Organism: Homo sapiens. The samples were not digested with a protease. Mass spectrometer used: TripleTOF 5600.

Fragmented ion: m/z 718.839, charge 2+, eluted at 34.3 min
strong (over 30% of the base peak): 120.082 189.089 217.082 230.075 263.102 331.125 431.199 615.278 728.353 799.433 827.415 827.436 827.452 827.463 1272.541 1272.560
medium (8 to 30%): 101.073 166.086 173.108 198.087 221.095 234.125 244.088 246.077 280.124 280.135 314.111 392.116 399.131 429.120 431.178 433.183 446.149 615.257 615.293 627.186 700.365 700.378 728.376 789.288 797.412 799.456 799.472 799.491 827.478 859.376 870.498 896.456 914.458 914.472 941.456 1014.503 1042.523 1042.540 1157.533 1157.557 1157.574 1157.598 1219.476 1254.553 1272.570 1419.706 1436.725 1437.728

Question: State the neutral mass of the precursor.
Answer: The expression (m/z − 1.00728) × 2 evaluates to 1435.663 Da.

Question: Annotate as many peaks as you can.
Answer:
mz,ion
166.086,y1
280.124,y2
217.082,b2
331.125,b3
615.278,b5
728.376,b6
827.436,b7
914.472,b8
1042.523,b9
1157.557,b10
263.102,y2-NH3
896.456,b8-H2O
1254.553,b11-NH3
189.089,a2
700.378,a6
120.082,imm. F

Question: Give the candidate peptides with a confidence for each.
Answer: SENQRLVSQDNF
Conf.: 99%

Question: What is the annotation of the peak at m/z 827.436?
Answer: Ion: b7. m/z: 827.436. Corresponds to the first 7 residues (SENQRLV), charge 1+.

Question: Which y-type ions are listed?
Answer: y1 and y2.

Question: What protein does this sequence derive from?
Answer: Spectrin beta chain, non-erythrocytic 1 (SPTBN1, Q01082), residues 439 to 450; it is shared, with other genes numbering 1.